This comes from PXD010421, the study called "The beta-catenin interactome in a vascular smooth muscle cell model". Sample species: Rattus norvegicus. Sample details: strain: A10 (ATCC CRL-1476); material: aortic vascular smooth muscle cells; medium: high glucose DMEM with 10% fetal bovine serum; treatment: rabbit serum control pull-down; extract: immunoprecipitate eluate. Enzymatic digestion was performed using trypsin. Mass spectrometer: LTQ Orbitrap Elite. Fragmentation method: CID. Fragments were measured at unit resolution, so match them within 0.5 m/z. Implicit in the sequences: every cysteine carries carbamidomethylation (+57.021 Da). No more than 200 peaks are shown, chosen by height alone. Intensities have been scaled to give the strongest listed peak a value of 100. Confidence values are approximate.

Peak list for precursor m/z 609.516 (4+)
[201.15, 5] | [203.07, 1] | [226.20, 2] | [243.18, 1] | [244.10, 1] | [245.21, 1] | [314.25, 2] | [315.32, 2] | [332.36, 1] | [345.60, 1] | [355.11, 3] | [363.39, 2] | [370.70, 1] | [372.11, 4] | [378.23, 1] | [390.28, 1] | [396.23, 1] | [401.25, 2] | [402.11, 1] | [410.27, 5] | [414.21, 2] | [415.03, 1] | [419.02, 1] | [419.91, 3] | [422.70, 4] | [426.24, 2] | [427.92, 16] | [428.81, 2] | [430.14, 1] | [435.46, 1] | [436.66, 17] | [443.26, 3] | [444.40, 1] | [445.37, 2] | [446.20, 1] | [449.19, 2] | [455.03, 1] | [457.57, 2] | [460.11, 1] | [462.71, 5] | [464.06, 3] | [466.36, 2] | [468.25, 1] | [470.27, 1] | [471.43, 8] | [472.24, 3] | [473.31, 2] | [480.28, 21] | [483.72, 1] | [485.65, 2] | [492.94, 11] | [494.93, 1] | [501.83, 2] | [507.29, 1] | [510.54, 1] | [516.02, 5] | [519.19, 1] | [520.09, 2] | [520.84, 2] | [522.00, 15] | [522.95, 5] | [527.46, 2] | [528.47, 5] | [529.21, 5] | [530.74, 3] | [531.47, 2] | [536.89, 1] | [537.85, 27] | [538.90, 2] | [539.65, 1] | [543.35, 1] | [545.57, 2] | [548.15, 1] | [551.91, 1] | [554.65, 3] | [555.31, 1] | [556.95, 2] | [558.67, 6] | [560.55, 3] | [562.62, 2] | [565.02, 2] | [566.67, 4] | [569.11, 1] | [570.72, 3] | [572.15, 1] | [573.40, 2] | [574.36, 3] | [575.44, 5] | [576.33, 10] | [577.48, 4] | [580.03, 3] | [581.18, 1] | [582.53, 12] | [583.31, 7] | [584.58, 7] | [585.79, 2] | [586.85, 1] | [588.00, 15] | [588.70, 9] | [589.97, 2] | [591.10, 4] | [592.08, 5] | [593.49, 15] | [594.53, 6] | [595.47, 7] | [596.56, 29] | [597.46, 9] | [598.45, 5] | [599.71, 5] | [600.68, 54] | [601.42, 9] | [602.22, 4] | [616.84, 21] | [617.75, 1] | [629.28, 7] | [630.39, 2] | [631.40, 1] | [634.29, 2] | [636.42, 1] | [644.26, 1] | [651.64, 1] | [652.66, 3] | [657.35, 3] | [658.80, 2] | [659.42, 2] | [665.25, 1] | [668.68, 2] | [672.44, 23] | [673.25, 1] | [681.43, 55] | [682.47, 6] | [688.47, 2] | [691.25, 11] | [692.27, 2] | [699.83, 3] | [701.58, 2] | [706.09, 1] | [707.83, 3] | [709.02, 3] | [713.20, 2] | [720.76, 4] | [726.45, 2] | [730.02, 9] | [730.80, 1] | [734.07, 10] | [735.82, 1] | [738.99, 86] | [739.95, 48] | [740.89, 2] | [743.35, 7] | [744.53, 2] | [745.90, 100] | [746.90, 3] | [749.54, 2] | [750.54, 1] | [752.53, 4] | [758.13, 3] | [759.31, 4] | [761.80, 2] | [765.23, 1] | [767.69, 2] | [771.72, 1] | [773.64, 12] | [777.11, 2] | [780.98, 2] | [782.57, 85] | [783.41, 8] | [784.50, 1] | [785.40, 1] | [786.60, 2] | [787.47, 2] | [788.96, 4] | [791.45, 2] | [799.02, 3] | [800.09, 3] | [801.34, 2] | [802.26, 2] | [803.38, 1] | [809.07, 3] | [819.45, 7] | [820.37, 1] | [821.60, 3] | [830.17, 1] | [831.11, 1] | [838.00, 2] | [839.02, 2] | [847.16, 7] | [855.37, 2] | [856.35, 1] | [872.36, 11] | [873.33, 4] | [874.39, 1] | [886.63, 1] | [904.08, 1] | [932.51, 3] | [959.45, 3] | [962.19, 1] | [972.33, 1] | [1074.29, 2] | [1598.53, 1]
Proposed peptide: AENKGENESDEGDKIQDGENEK
Estimated confidence: 99%
Competing matches: none in contention
Matched intensity: 54% | Precursor neutral mass: 2434.035 Da | Residues whose order the peaks leave open: A1-E2, N3-K4, G5-E6, D13-K14, G18-K22
Peak labels: 576.33 y5, 691.25 y6, 819.45 y7, 932.51 y8, 588.70 y10^2+, 616.84 y11^2+, 681.43 y12^2+, 738.99 y13^2+, 492.94 y13^3+, 782.57 y14^2+, 745.90 y20^3+, 201.15 b2, 443.26 b4, 629.28 b6, 743.35 b7, 872.36 b8, 436.66 b8^2+, 480.28 b9^2+, 537.85 b10^2+, 582.53 b16^3+, 672.44 y12-18^2+, 730.02 y13-18^2+, 855.37 b8-17, 427.92 b8-18^2+, 471.43 b9-18^2+, 593.49 b11-18^2+, 601.42 a6, 522.00 y14^3+ or y9-18^2+, 773.64 y14-18^2+ or y14-17^2+, 444.40 b4 iso1, 577.48 y5 iso1, 630.39 b6 iso1, 692.27 y6 iso1, 744.53 b7 iso1, 820.37 y7 iso1, 856.35 b8-17 iso1, 873.33 b8 iso1